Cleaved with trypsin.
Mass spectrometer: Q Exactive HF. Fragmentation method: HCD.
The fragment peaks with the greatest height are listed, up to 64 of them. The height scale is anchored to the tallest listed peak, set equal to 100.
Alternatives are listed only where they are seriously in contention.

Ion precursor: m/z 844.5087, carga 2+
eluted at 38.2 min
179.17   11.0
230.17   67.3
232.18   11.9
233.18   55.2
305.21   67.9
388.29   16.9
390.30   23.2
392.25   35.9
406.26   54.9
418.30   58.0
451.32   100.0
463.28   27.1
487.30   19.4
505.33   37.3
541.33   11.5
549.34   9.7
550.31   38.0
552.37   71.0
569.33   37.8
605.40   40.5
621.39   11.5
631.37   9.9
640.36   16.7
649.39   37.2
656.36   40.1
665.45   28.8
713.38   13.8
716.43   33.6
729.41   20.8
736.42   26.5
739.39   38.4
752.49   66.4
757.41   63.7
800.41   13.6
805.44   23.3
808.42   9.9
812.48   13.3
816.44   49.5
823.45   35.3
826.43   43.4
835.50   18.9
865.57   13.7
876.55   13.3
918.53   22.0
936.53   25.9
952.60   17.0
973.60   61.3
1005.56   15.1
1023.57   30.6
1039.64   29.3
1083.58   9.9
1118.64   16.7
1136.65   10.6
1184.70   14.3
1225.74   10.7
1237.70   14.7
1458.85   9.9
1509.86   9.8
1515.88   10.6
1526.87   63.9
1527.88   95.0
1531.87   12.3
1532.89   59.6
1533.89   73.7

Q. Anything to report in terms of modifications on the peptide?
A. Yes, a TMTpro tag on the N-terminus and a TMTpro tag on K11.

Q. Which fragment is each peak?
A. y1 +K[TMTpro] 451.32 | y2 +T 552.37 | y3 +L 665.45 | y4 +S 752.49 | y5 +I 865.57 | y6 +S 952.60 | y7 +S 1039.64 | y9 +SV 1225.74 | b1 +[TMTpro]-S 392.25 | b2 +A 463.28 | b3 +S 550.31 | b4 +V 649.39 | b5 +S 736.42 | b6 +S 823.45 | b7 +I 936.53 | b8 +S 1023.57 | b9 +L 1136.65 | b10 +T 1237.70 | b4-H2O 631.37 | b6-H2O 805.44 | b7-H2O 918.53 | b8-H2O 1005.56 | b9-H2O 1118.64 | a4 621.39 | p-H2O^2+ 835.50 | intact tag 305.21

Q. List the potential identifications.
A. [TMTpro]-SASVSSISLTK[TMTpro]
Match confidence: 99%

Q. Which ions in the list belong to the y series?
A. y1, y2, y3, y4, y5, y6, y7 and y9.

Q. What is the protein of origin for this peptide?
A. Son of sevenless homolog 1 (SOS1, Q07889), residues 1132 to 1142.